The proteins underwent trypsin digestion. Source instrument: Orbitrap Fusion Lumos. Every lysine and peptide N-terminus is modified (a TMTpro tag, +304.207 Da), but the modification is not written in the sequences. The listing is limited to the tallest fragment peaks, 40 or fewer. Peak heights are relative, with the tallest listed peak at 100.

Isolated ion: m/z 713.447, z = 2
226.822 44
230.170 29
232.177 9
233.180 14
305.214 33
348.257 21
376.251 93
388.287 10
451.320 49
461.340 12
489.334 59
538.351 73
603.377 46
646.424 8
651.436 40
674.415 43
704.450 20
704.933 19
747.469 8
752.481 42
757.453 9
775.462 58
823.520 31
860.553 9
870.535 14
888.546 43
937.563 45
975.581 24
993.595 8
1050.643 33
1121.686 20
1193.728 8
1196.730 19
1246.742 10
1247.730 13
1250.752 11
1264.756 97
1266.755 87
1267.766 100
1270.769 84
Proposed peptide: AINATLSK
Probability: 0.99
Intensity explained: 60%
Bond coverage: 7 of 7
Peak identities: 305.214: intact tag; 348.257: a1+; 376.251: b1+; 451.320: y1+; 461.340: a2+; 489.334: b2+; 538.351: y2+; 603.377: b3+; 646.424: a4+; 651.436: y3+; 674.415: b4+; 704.450: precursor-H2O++; 704.933: precursor-NH3++; 747.469: a5+; 752.481: y4+; 757.453: b5-H2O+; 775.462: b5+; 823.520: y5+; 860.553: a6+; 870.535: b6-H2O+; 888.546: b6+; 937.563: y6+; 975.581: b7+; 1050.643: y7+